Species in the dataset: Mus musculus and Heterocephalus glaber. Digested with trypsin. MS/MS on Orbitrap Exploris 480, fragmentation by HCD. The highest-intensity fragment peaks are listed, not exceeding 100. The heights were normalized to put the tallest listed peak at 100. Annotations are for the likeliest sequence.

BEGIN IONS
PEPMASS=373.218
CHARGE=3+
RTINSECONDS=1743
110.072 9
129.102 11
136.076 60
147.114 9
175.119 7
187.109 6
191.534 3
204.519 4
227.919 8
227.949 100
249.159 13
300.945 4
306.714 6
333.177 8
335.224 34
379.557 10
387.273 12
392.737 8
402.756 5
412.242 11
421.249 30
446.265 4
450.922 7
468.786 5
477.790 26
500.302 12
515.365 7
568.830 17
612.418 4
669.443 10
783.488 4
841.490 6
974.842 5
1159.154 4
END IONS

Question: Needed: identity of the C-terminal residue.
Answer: It is arginine (R).

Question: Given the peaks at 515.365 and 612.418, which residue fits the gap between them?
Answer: The gap comes to 97.053. The residue that fits is proline (P), residue mass 97.053.

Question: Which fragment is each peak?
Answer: 175.119 y(1); 387.273 y(3); 515.365 y(4); 612.418 y(5); 306.714 y(5)++; 669.443 y(6); 335.224 y(6)++; 392.737 y(7)++; 841.490 y(8); 421.249 y(8)++; 477.790 y(9)++; 412.242 y(8)-H2O++; 468.786 y(9)-H2O++; 249.159 a(2); 136.076 Imm-Y

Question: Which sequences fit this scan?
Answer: YLGDGPKLVR - 99%